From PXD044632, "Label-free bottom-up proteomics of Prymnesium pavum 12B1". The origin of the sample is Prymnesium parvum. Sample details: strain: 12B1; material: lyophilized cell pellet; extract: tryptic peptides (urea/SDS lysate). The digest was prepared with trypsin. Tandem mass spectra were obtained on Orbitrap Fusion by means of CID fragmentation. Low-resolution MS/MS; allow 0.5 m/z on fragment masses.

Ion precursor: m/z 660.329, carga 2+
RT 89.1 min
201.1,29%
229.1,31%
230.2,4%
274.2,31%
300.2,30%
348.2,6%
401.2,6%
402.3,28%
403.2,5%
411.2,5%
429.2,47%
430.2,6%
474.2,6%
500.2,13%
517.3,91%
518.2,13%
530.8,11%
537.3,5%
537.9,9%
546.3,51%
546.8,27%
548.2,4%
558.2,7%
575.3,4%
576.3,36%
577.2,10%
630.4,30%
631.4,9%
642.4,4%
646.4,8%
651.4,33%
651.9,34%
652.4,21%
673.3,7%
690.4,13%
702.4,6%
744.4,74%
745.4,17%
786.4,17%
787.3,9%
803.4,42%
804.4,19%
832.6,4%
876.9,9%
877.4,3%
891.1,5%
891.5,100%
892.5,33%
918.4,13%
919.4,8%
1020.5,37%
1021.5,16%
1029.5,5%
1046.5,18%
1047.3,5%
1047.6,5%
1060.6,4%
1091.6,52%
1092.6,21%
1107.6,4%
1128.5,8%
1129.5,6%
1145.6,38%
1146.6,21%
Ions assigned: y2+ 274.2 | y3+ 402.3 | y4+ 517.3 | y5+ 630.4 | y6+ 744.4 | y7+ 891.5 | y8+ 1020.5 | y9+ 1091.6 | y9++ 546.3 | b2+ 229.1 | b3+ 300.2 | b4+ 429.2 | b5+ 576.3 | b6+ 690.4 | b7+ 803.4 | b8+ 918.4 | b9+ 1046.5 | b10+ 1145.6 | y4-NH3+ 500.2 | y9-H2O++ 537.3 | b4-H2O+ 411.2 | b5-H2O+ 558.2 | b6-NH3+ 673.3 | b7-NH3+ 786.4 | b9-NH3+ 1029.5 | b10-NH3+ 1128.5 | a2+ 201.1 | a4+ 401.2 | a5+ 548.2 | precursor-H2O++ 651.4 | y3+ isotope 403.2 | b4+ isotope 430.2 | y4+ isotope 518.2 | b5+ isotope 577.2 | y5+ isotope 631.4 | y6+ isotope 745.4 | b7-NH3+ isotope 787.3 | b7+ isotope 804.4 | y7+ isotope 892.5 | b8+ isotope 919.4 | y8+ isotope 1021.5 | b9+ isotope 1047.3 | y9+ isotope 1092.6 | b10-NH3+ isotope 1129.5 | b10+ isotope 1146.6
Candidates: {"DIAEFNLDQVR": "99%"}
Modifications: none; Formula: C57H90N16O20; Backbone bonds with an ion: 9 of 10; Observed mass: 1318.643 Da; Order not fixed by the main ion series: D1-I2